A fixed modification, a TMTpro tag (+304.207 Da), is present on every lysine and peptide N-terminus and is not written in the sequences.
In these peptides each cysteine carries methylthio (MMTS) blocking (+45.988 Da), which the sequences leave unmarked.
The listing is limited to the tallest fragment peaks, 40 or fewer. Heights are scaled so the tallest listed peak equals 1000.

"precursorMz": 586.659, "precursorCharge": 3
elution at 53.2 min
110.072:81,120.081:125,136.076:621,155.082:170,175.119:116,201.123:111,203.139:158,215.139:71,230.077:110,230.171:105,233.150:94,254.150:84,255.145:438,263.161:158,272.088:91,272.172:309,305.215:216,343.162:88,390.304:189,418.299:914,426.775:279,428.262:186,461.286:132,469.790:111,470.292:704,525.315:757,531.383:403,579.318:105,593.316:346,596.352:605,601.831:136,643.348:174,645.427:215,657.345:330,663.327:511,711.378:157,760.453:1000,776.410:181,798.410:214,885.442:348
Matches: {"ILNDLSSDAPGVPR": 0.99}
PTMs: only the fixed ones
Chemical formula: C70[13C]7H129N19[15N]2O25
Calculated monoisotopic mass: 1756.9644 Da
Share of listed intensity explained: 61%
Bonds covered: 12 of 13
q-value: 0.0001
Neutral mass: 1756.955 Da
Residues the ladder does not order: G11-V12
What each peak is: b4 760.453, b1 418.299, y5 525.315, y6 596.352, y2-NH3 255.145, b2 531.383, y9 885.442, y2 272.172, whole tag 305.215, b3 645.427, y8 798.410, a1 390.304, y4 428.262, int(PG) 155.082, y5++ 263.161, y7 711.378, y1 175.119, int(LS) 201.123, int(ND) 230.077, int(LND) 343.162, int(PGV) 254.150

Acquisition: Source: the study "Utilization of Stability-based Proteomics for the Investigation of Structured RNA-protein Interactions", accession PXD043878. Sample species: Homo sapiens. Recorded for this sample: strain: LNCaP; material: nuclear lysate. The proteins were cleaved with trypsin. Fragmentation: HCD; instrument: Orbitrap Exploris 480.